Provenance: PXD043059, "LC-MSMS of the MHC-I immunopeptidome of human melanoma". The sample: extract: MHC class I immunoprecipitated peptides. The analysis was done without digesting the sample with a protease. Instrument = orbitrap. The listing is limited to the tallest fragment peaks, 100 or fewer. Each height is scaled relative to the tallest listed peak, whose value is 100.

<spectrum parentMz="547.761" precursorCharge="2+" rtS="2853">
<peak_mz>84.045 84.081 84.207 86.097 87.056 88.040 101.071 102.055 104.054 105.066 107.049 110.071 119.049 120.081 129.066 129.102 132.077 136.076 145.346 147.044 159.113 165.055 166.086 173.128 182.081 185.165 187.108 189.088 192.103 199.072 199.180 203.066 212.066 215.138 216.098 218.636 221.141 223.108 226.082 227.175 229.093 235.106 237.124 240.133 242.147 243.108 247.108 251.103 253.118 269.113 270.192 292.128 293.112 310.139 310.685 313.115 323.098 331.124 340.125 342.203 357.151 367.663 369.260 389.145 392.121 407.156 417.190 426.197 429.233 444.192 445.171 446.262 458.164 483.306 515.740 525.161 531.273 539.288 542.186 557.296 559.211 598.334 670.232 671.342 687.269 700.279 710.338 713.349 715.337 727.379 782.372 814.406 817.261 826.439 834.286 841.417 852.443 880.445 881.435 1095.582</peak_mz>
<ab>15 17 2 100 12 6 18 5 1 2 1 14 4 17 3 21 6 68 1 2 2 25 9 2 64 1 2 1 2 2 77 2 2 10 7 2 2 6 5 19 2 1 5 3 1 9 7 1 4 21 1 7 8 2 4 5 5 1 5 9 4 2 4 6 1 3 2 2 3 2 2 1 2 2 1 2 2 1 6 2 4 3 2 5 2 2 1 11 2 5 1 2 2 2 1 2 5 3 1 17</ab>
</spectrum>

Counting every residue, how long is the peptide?
9 residues in total.

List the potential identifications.
LIDSQNNQY [0.99]

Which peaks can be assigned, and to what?
182.08 = y1; 310.14 = y2; 227.18 = b2; 342.20 = b3; 429.23 = b4; 557.30 = b5; 671.34 = b6; 292.13 = y2-H2O; 293.11 = y2-NH3; 407.16 = y3-NH3; 539.29 = b5-H2O; 199.18 = a2; 203.07 = int. DS; 216.10 = int. SQ; 229.09 = int. NN; 243.11 = int. QN; 313.12 = int. DSQ-H2O; 331.12 = int. DSQ; 357.15 = int. QNN; 445.17 = int. DSQN; 84.05 = immonium Q-NH3; 86.10 = immonium L/I; 87.06 = immonium N; 88.04 = immonium D; 101.07 = immonium Q; 136.08 = immonium Y

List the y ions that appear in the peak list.
y1 and y2.

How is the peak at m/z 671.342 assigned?
The ion at m/z 671.342 is b6, corresponding to the first 6 residues (LIDSQN), charge 1+.

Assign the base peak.
The signal at m/z 86.097 is annotated immonium L/I: the immonium ion of leucine or isoleucine.

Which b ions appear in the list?
b2, b3, b4, b5 and b6.